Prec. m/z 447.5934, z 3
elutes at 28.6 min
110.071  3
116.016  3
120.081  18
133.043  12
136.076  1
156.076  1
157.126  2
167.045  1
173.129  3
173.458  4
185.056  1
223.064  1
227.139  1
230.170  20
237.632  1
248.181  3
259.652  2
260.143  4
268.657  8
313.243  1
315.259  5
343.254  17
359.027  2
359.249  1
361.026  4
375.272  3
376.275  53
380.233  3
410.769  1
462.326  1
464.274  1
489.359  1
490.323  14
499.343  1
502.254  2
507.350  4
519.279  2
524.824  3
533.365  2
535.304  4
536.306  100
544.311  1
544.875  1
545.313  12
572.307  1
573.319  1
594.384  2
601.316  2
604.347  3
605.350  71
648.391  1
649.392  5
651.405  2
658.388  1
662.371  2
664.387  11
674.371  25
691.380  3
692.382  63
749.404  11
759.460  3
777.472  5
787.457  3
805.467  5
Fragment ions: 120.081 imm(F) | 133.043 imm(C(cam)) | 230.170 whole tag | 260.143 y2-NH3++ | 268.657 y2++ | 315.259 a1 | 343.254 b1 | 359.249 y1-NH3 | 376.275 y1 | 462.326 a2 | 490.323 b2 | 519.279 y2-NH3 | 536.306 y2 | 605.350 b3 | 649.392 y3 | 664.387 a4 | 674.371 b4-H2O | 692.382 b4 | 777.472 a5 | 787.457 b5-H2O | 805.467 b5
Rank 1: [TMT6plex]-LFDSLC[Carbamidomethyl]K[TMT6plex]
ID confidence: high, 99%
PTMs: a TMT 6/10/11-plex tag on the N-terminus, carbamidomethylation on C6 and a TMT 6/10/11-plex tag on K7
Elemental formula: C55[13C]8H103N11[15N]2O16S
Theoretical neutral mass: 1339.7576 Da
Intensity explained: 81%
Bond coverage: 6 of 6
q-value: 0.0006
From protein: Dynein axonemal heavy chain 17 (DNAH17, Q9UFH2)
Species: Homo sapiens
Residues the ladder does not order: none

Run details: The specimen is from Homo sapiens. Sample details: material: sperm from semen; clinical group: normal. Protease used: trypsin. Mass spectrometer Orbitrap Fusion, fragmentation HCD.